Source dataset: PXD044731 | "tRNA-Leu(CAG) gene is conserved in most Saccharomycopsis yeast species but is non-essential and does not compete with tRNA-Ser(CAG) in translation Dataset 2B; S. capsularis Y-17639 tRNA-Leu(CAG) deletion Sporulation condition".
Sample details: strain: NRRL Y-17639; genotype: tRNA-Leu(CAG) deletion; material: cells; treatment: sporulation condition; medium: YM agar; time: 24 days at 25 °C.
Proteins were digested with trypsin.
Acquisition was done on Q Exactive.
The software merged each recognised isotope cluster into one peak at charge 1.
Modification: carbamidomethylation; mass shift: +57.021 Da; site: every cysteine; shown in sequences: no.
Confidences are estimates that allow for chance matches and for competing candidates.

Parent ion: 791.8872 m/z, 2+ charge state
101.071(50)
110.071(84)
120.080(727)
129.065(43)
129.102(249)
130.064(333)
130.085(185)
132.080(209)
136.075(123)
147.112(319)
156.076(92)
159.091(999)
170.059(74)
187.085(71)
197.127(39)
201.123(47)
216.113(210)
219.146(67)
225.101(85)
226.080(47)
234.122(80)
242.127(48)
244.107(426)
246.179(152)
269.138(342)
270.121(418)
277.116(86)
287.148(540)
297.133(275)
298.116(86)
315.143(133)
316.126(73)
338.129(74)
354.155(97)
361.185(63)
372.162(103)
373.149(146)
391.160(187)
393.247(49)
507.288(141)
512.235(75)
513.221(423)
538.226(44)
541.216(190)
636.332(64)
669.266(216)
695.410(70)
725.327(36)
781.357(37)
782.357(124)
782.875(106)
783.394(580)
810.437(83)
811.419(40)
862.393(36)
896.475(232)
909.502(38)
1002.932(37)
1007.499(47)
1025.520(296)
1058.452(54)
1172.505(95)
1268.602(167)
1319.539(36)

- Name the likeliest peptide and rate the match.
  #1 QWGWEIFENFVK: 0.99

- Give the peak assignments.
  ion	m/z
y1 +K	147.11
y2 +V	246.18
y3 +F	393.25
y4 +N	507.29
y5 +E	636.33
y6 +F	783.39
y7 +I	896.48
y8 +E	1025.52
b2 +QW	315.14
b3 +G	372.16
y1-H2O	129.10
y1-NH3	130.09
y8-H2O	1007.50
b2-H2O	297.13
b2-NH3	298.12
b3-H2O	354.16
b4-NH3	541.22
b5-H2O	669.27
b6-H2O	782.36
b8-H2O	1058.45
b9-H2O	1172.51
a1	101.07
a2	287.15
precursor-H2O²⁺	782.88
internal-WG-CO	216.11
internal-WG	244.11
internal-FE	277.12
internal-WE	316.13
internal-NFV	361.19
internal-GWE	373.15
internal-FEN	391.16
internal-FENF	538.23
immonium F	120.08
immonium W	159.09